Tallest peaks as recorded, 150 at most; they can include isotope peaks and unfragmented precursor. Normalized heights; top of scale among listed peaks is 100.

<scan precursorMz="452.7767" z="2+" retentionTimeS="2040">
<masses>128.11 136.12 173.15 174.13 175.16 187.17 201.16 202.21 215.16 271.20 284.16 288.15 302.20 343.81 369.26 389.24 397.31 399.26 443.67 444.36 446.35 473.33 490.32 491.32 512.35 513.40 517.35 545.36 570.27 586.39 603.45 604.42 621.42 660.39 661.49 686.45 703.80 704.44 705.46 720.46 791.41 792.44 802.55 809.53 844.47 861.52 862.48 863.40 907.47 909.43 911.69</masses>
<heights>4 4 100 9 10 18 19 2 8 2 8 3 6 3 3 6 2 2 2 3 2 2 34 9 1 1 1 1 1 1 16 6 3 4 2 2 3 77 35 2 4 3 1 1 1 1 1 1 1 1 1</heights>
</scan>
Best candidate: LSTSGAIKK - 0.99
Molecular formula: C39H73N11O13 | Mass error: -0.1 ppm | Backbone bonds with an ion: 5 of 8 | Protein match: Centrosomal protein of 164 kDa (CEP164, Q9UPV0) | Position in protein: 103-111 | Organism: Homo sapiens | Measured neutral mass: 903.539 Da | Residues whose order the peaks leave open: A6-K9
Fragment ions: 603.45 (y6) | 704.44 (y7) | 791.41 (y8) | 201.16 (b2) | 302.20 (b3) | 389.24 (b4) | 446.35 (b5) | 686.45 (y7-H2O) | 343.81 (y7-H2O^2+) | 284.16 (b3-H2O) | 173.15 (a2) | 604.42 (y6 isotope) | 705.46 (y7 isotope) | 792.44 (y8 isotope)

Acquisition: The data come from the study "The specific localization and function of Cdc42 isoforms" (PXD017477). Derived from Homo sapiens. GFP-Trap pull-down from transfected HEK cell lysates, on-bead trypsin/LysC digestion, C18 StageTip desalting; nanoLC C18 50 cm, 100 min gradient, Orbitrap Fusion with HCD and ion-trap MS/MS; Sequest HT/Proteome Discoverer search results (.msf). The sample: strain: HEK; material: cell lysate; extract: GFP-Trap immunoprecipitation, on-bead trypsin/LysC digest; time: 2 days after transfection. Digest: trypsin. Mass spectrometer Orbitrap Fusion, fragmentation HCD. Fragment m/z values are accurate only to about 0.5.